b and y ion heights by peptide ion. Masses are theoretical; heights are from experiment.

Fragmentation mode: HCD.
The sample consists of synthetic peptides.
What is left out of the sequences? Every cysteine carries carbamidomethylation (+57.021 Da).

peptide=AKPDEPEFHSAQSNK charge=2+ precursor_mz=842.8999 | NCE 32
147.113 4 [y1]
200.139 12 [b2]
261.156 4 [y2]
348.188 10 [y3]
476.246 4 [y4]
524.246 5 [y9++]
547.283 7 [y5]
572.773 15 [y10++]
634.315 15 [y6]
637.294 11 [y11++]
694.807 8 [y12++]
743.334 100 [y13++]
771.374 12 [y7]
807.381 5 [y14++]
918.443 9 [y8]
1047.485 6 [y9]
1144.538 50 [y10]
1273.581 6 [y11]
1388.608 7 [y12]
1485.661 25 [y13]

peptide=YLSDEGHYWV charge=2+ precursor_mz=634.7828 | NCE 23
118.086 23 [y1]
277.155 48 [b2]
304.166 6 [y2]
364.187 5 [b3]
483.204 3 [b8++]
496.709 2 [y8++]
576.243 33 [b9++]
661.309 19 [y5]
790.352 8 [y6]
905.379 12 [y7]
965.400 10 [b8]
992.411 100 [y8]
1105.495 8 [y9]
1151.479 17 [b9]

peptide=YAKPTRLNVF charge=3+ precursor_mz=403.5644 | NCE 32
166.086 100 [y1]
235.108 14 [b2]
265.155 3 [y2]
324.695 1 [y5++]
359.206 6 [b6++]
363.203 2 [b3]
415.748 5 [b7++]
423.745 2 [y7++]
472.769 55 [b8++]
522.303 4 [b9++]
523.311 1 [y9++]
717.404 2 [b6]
749.430 1 [y6]
846.483 12 [y7]
944.531 31 [b8]

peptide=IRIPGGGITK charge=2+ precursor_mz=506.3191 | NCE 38
147.113 42 [y1]
248.160 42 [y2]
270.192 16 [b2]
326.200 6 [b7++]
361.245 2 [y3]
383.277 8 [b3]
433.266 3 [b9++]
475.287 3 [y5]
537.351 3 [b5]
594.372 7 [b6]
629.362 15 [y7]
651.394 100 [b7]
742.446 3 [y8]
764.478 33 [b8]
865.525 10 [b9]

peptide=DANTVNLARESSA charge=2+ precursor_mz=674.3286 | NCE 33
177.087 23 [y2]
187.071 32 [b2]
264.119 2 [y3]
301.114 23 [b3]
393.162 1 [y4]
402.162 35 [b4]
478.251 1 [b9++]
501.230 4 [b5]
524.275 1 [y10++]
549.263 22 [y5]
586.289 1 [b11++]
615.273 1 [b6]
620.300 41 [y6]
629.805 1 [b12++]
728.357 2 [b7]
733.384 22 [y7]
799.394 1 [b8]
847.427 100 [y8]
946.495 34 [y9]
955.496 9 [b9]
1047.543 16 [y10]
1084.538 2 [b10]
1161.586 4 [y11]
1171.570 3 [b11]

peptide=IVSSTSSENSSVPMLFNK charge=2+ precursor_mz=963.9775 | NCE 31
147.113 3 [y1]
213.160 16 [b2]
261.156 16 [y2]
300.192 7 [b3]
387.224 1 [b4]
408.224 19 [y3]
521.308 11 [y4]
652.349 3 [y5]
749.401 100 [y6]
848.470 7 [y7]
905.421 2 [b9]
935.502 8 [y8]
992.453 1 [b10]
1022.534 7 [y9]
1136.577 10 [y10]
1178.554 1 [b12]
1265.620 5 [y11]
1352.651 6 [y12]
1439.683 7 [y13]
1540.731 2 [y14]
1627.763 1 [y15]
1714.795 3 [y16]

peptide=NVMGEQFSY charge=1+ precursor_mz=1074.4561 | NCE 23
182.081 1 [y1]
214.119 11 [b2]
269.113 4 [y2]
345.159 11 [b3]
402.181 7 [b4]
416.182 6 [y3]
531.223 33 [b5]
544.240 35 [y4]
659.282 62 [b6]
673.283 6 [y5]
730.304 21 [y6]
806.350 100 [b7]
861.345 60 [y7]
893.382 46 [b8]
960.413 5 [y8]

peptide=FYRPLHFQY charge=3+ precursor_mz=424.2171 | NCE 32
182.081 88 [y1]
234.124 6 [b3++]
310.140 2 [y2]
311.139 4 [b2]
339.192 2 [b5++]
407.722 99 [b6++]
467.240 37 [b3]
480.756 5 [y7++]
481.256 15 [b7++]
545.285 7 [b8++]
562.288 6 [y8++]
564.293 6 [b4]
677.377 100 [b5]
814.436 84 [b6]
961.504 8 [b7]

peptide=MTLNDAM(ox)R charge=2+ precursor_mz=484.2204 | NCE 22
175.119 4 [y1]
233.095 57 [b2]
311.634 1 [y5++]
322.154 4 [y2]
346.180 4 [b3]
368.176 27 [y6++]
393.191 12 [y3]
418.700 19 [y7++]
460.222 8 [b4]
508.218 20 [y4]
575.249 4 [b5]
622.261 70 [y5]
646.286 1 [b6]
735.345 100 [y6]
793.322 1 [b7]
836.393 44 [y7]